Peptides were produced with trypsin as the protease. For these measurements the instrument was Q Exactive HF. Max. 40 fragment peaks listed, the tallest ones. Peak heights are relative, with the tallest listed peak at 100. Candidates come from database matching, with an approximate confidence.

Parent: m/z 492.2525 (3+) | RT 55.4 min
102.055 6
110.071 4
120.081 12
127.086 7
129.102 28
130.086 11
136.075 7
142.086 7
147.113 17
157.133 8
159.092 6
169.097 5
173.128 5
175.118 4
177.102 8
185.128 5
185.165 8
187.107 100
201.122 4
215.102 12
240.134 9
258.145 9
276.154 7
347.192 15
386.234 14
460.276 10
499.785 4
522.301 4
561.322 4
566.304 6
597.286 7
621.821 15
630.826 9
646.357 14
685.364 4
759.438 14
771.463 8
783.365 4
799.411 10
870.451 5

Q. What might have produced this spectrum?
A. DVEDEKLWIAEK
Probability: 0.99
Other candidates: none

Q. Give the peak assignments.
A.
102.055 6 immonium E
110.071 4 unknown
120.081 12 unknown
127.086 7 unknown
129.102 28 y1-H2O
130.086 11 y1-NH3
136.075 7 unknown
142.086 7 unknown
147.113 17 y1
157.133 8 unknown
159.092 6 immonium W
169.097 5 unknown
173.128 5 unknown
175.118 4 unknown
177.102 8 unknown
185.128 5 unknown
185.165 8 unknown
187.107 100 a2
201.122 4 unknown
215.102 12 b2
240.134 9 unknown
258.145 9 y2-H2O
276.154 7 y2
347.192 15 y3
386.234 14 unknown
460.276 10 y4
499.785 4 y8-H2O 2+
522.301 4 unknown
561.322 4 unknown
566.304 6 y9 2+
597.286 7 unknown
621.821 15 y10-H2O 2+
630.826 9 y10 2+
646.357 14 y5
685.364 4 unknown
759.438 14 y6
771.463 8 unknown
783.365 4 unknown
799.411 10 unknown
870.451 5 unknown
Likely also present: LANYFLSR [z=2] - 175.12 -> y1, 185.13 -> b2, 522.30 -> y4, 685.36 -> y5, 799.41 -> y6, 870.45 -> y7